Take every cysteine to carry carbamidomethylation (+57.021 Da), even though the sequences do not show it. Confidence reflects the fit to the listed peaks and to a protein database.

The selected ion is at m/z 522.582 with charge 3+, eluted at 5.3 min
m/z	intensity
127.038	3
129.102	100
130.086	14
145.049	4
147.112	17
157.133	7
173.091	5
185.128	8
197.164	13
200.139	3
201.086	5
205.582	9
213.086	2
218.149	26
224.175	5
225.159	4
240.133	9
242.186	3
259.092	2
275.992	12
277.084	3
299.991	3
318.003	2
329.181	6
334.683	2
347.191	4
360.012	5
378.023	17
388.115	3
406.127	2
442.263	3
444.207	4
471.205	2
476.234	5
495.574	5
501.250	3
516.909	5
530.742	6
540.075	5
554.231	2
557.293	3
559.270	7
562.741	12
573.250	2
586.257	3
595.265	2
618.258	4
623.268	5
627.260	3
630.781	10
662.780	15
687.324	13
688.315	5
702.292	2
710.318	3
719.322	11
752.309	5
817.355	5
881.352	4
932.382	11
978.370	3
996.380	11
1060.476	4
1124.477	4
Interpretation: KLAEKDEEM[Oxidation]EQ[Deamidated]AK, confident
Mods: oxidation on M9 and deamidation on Q11; Formula: C64H108N16O27S; Calculated monoisotopic mass: 1564.7291 Da; Intensity explained: 73%; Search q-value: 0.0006
Peak annotations:
129.10  y1-18
218.15  y2
147.11  y1
662.78  y11^2
130.09  y1-17
687.32  y12-64^2
562.74  y9^2
932.38  y8-64
996.38  y8
719.32  y12^2
630.78  y11-64^2
559.27  y5-64
530.74  y9-64^2
329.18  y3-18
688.32  y6-64
623.27  y5
476.23  y4
817.36  y7-64
752.31  y6
516.91  parent-17^3
224.18  b2-18
347.19  y3
1124.48  y9
881.35  y7
225.16  b2-17
618.26  y10-18^2
1060.48  y9-64
444.21  AEKD internal
200.14  y2-18
442.26  b4
627.26  y10^2
501.25  parent-64^3
978.37  y8-18
388.12  EEM[Oxidation]-18 internal
242.19  b2
710.32  b12^2
595.27  y10-64^2
334.68  b6-17^2
406.13  EEM[Oxidation] internal
554.23  y9-17^2

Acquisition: The sample under study is from Mus musculus. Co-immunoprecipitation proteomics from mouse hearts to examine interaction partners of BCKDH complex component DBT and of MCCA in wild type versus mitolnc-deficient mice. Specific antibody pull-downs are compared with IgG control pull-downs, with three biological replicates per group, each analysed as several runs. Experimental condition: genotype: wild type; treatment: anti-MCCA antibody pull-down. Digestion was done with trypsin. Fragmentation: HCD; instrument: Q Exactive.